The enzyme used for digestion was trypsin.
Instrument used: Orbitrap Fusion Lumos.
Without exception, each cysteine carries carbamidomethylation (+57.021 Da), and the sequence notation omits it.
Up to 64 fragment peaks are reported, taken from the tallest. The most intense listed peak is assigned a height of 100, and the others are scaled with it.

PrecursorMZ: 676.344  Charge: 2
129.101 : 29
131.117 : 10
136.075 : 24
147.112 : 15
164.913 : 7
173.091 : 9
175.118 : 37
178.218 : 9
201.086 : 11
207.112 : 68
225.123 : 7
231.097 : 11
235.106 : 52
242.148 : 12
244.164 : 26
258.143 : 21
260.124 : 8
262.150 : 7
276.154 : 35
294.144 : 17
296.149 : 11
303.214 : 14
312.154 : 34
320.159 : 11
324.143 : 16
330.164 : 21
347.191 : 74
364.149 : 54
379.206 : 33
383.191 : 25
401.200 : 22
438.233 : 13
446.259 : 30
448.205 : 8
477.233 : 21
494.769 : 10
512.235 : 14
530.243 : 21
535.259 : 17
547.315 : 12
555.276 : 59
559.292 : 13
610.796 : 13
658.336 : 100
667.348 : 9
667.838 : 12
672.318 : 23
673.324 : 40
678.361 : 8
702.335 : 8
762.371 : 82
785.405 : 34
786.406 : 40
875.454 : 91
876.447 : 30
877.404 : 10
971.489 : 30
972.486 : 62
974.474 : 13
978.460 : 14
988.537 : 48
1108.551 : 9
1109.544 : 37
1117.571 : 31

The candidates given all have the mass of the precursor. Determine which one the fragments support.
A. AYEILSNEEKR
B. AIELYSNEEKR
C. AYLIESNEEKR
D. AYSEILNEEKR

Best fit: A

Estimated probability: 0.99
Annotation: 136.08 -> imm. Y | 175.12 -> y1 | 207.11 -> a2 | 235.11 -> b2 | 303.21 -> y2 | 364.15 -> b3 | 438.23 -> y7^2 | 477.23 -> b4 | 494.77 -> y8^2 | 559.29 -> y9^2 | 667.84 -> p-NH3^2 | 762.37 -> y6 | 875.45 -> y7 | 988.54 -> y8 | 1117.57 -> y9
Likely also present: LQHWIHSCLR (2+), giving 242.15 -> b2 | 379.21 -> b3 | 535.26 -> y4 | 672.32 -> y5 | 785.41 -> y6 | 971.49 -> y7